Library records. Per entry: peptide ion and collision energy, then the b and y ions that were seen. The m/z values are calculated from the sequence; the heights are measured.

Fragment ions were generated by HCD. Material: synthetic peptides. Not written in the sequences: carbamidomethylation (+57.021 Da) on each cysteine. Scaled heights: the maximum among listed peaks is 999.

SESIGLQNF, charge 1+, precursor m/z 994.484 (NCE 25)
166.09	136	y1+
217.08	118	b2+
280.13	191	y2+
304.11	180	b3+
408.19	999	y3+
417.20	115	b4+
474.22	240	b5+
521.27	235	y4+
578.29	479	y5+
587.30	482	b6+
691.38	353	y6+
715.36	541	b7+
778.41	486	y7+
829.41	410	b8+

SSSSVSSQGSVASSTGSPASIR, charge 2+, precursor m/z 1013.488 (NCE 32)
175.07	90	b2+
175.12	117	y1+
349.14	68	b4+
375.24	123	y3+
448.20	71	b5+
535.24	43	b6+
543.32	376	y5+
630.36	83	y6+
687.38	224	y7+
788.43	170	y8+
875.46	266	y9+
962.49	618	y10+
1033.53	971	y11+
1132.60	276	y12+
1219.63	271	y13+
1276.65	999	y14+
1404.71	281	y15+
1491.74	321	y16+
1578.77	595	y17+
1677.84	45	y18+

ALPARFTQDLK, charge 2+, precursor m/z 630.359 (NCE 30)
147.11	405	y1+
185.13	224	b2+
260.20	713	y2+
375.22	43	y3+
500.76	14	b9++
594.84	50	y10++
604.33	16	y5+
751.40	19	y6+
885.49	58	b8+
1000.52	999	b9+
1075.59	463	y9+
1113.61	233	b10+

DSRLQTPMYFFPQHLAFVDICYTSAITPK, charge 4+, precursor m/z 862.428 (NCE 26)
147.11	161	y1+
244.17	573	y2+
345.21	621	y3+
458.30	115	y4+
465.23	83	b8++
520.76	301	y9++
529.33	157	y5+
546.76	110	b9++
577.30	81	y10++
600.31	60	b5+
616.37	360	y6+
620.29	248	b10++
621.31	89	b15+++
684.35	61	y12++
693.83	153	b11++
701.36	149	b6+
717.41	653	y7+
798.41	78	b7+
880.48	868	y8+
929.45	162	b8+
931.46	144	b15++
966.97	367	b16++
1031.03	117	y18++
1040.51	999	y9+
1040.51	999	b17++
1090.04	290	b18++
1092.51	157	b9+
1147.56	847	b19++
1204.10	194	b20++
1239.58	187	b10+
1268.62	148	y11+

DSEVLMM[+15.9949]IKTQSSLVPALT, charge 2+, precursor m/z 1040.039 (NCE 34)
120.07	36	y1+
203.07	32	b2+
233.15	308	y2+
304.19	39	y3+
332.11	212	b3+
401.24	999	y4+
431.18	245	b4+
500.31	49	y5+
544.26	165	b5+
646.81	30	b11++
675.30	117	b6+
690.33	25	b12++
822.34	135	b7+
935.42	92	b8+
1164.56	46	b10+

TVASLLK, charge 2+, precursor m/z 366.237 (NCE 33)
147.11	413	y1+
201.12	407	b2+
260.20	499	y2+
272.16	348	b3+
373.28	92	y3+
460.31	138	y4+
531.35	999	y5+
630.42	102	y6+

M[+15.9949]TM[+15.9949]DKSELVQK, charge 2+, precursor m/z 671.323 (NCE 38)
147.11	999	y1+
249.09	468	b2+
275.17	752	y2+
374.24	380	y3+
396.13	218	b3+
487.32	258	y4+
547.28	134	y9++
616.37	203	y5+
703.40	483	y6+
831.49	359	y7+
855.32	452	b7+
946.52	400	y8+
968.41	258	b8+
1067.47	164	b9+